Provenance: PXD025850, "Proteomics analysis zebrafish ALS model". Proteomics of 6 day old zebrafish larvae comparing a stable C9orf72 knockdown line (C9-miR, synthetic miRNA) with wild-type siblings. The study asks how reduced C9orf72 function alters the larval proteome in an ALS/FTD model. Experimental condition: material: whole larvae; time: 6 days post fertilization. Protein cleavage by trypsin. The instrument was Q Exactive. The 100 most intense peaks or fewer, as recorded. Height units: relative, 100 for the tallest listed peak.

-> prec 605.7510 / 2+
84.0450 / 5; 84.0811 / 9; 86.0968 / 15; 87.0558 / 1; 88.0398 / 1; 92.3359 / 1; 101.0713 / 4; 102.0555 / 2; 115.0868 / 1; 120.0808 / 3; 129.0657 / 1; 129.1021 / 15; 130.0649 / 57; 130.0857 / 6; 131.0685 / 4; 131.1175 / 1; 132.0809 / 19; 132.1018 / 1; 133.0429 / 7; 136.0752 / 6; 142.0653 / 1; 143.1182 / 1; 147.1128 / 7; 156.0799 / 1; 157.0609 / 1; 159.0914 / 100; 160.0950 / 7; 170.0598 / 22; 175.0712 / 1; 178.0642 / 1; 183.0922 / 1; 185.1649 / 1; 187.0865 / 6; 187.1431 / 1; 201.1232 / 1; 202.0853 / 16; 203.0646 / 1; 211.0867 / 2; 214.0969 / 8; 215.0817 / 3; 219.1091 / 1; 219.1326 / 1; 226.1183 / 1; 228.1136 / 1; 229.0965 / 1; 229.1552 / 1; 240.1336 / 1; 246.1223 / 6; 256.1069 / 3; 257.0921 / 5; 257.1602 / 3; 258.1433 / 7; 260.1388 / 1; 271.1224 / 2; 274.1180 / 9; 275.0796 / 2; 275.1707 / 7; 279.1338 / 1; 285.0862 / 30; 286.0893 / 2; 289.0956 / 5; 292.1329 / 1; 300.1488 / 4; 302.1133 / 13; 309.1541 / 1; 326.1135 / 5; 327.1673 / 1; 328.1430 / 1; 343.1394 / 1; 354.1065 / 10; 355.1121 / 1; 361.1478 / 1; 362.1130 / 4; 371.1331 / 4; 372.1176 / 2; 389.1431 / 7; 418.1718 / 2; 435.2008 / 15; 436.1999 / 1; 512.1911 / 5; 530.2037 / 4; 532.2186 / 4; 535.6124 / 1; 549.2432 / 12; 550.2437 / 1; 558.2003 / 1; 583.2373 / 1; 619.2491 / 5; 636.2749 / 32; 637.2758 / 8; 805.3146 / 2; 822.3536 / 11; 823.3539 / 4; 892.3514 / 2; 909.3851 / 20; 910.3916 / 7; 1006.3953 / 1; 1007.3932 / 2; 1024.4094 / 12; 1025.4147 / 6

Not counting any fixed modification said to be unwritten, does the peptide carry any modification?
Yes. Present: carbamidomethylation on C7.

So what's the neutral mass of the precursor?
1209.487 Da, i.e. (m/z − 1.00728) × 2.

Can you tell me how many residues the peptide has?
9 residues long.

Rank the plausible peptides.
WDSWSNC[Carbamidomethyl]QK - 0.99

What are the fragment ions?
159.09  imm. W
636.27  y5
909.39  y7
129.10  y1-H2O
435.20  y3
302.11  b2
1024.41  y8
549.24  y4
822.35  y6
274.12  a2
84.08  imm. K-NH3
637.28  y5 M+1
133.04  imm. C(cam)
147.11  y1
275.17  y2
910.39  y7 M+1
160.10  imm. W M+1
389.14  b3
258.14  y2-NH3
1025.41  y8 M+1
130.09  y1-NH3
84.05  imm. Q-NH3
619.25  y5-NH3
289.10  internal C[Carbamidomethyl]Q
532.22  y4-NH3
823.35  y6 M+1
371.13  b3-H2O
101.07  imm. Q
362.11  internal SNC[Carbamidomethyl]
257.16  y2-H2O
275.08  internal NC[Carbamidomethyl]
418.17  y3-NH3
892.35  y7-NH3
1007.39  y8-NH3
203.06  internal DS
361.15  a3
1006.40  y8-H2O
88.04  imm. D
87.06  imm. N
436.20  y3 M+1
550.24  y4 M+1
175.07  internal DS-CO